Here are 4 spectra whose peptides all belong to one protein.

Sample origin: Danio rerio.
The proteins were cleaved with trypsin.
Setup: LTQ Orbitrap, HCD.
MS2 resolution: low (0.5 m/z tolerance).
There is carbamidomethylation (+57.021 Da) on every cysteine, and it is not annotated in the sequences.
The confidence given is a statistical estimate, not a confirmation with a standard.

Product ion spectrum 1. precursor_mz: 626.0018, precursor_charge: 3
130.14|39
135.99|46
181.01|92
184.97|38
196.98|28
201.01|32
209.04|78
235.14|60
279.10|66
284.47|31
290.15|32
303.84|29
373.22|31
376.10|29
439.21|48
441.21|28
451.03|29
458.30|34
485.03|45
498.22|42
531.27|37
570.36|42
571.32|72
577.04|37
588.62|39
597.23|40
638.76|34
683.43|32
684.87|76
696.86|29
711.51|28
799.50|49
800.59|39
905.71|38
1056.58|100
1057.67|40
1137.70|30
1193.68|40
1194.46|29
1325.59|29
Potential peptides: {"HAVMMIHGSIDLISPVR": 0.99}
Peaks accounted for:
y10 1056.58
b2 209.04
y5 571.32
y7 799.50
b4 or b8^2 439.21
b5 570.36
y11^2 or b11^2 597.23
y10 iso1 1057.67
y11 1193.68
y4 458.30
b6 683.43
b3-18 290.15
y4-17 441.21

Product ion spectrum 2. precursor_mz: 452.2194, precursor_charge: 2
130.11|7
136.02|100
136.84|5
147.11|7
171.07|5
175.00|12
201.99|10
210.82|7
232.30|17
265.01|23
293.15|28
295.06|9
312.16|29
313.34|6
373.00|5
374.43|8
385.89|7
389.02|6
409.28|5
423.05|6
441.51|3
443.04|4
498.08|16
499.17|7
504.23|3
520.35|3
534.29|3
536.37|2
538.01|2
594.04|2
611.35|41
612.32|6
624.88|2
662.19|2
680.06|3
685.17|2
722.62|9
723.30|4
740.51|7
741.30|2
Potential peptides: {"YELGEHR": 0.99}
Peaks accounted for:
y5 611.35
y2 312.16
b2 293.15
a2 265.01
y4 498.08
y1 175.00
y2-17 295.06
y4 iso1 499.17
y6 740.51
y5 iso1 612.32
y6-17 723.30

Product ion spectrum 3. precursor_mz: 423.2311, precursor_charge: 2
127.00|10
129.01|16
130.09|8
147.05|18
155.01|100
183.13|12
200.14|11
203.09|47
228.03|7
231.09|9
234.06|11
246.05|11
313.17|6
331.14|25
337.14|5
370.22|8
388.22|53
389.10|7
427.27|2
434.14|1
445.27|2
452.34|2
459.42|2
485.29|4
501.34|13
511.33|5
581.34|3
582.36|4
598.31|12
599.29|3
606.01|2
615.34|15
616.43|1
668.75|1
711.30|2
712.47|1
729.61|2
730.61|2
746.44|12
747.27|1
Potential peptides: {"VMNIGPSK": 0.99}
Peaks accounted for:
y4 388.22
a2 203.09
y3 331.14
y1 147.05
y1-18 129.01
y6 615.34
y5 501.34
y6-17 598.31
y7 746.44
y2 234.06
b2 231.09
y4-18 370.22
y4 iso1 389.10
y3-18 313.17
y6-17 iso1 599.29
y7 iso1 747.27
y6 iso1 616.43

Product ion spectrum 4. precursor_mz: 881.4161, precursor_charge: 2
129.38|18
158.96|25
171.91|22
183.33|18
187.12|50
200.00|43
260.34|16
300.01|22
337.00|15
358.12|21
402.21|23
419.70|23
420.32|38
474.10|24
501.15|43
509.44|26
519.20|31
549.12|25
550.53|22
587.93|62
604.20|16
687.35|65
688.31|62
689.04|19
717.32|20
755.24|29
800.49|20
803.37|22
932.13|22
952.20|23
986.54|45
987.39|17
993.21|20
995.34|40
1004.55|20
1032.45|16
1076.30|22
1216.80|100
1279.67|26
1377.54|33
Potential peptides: {"SVAQCTENGQPAVCIK": 0.99}
Peaks accounted for:
y11 1216.80
y6 687.35
b2 187.12
y9 986.54
y4-18 501.15
y3 420.32
y4 519.20
a2 158.96
y3-18 402.21
a4 358.12
y12^2 689.04
y9 iso1 987.39
y2 260.34

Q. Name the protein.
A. Integrin alpha-4 isoform X1 (itga4, A0AC58GHP5).

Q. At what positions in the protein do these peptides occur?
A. SVAQCTENGQPAVCIK (471-486), YELGEHR (570-576), VMNIGPSK (799-806), HAVMMIHGSIDLISPVR (921-937).

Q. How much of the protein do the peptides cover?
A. Together they cover 48 out of 1018 residues (5%).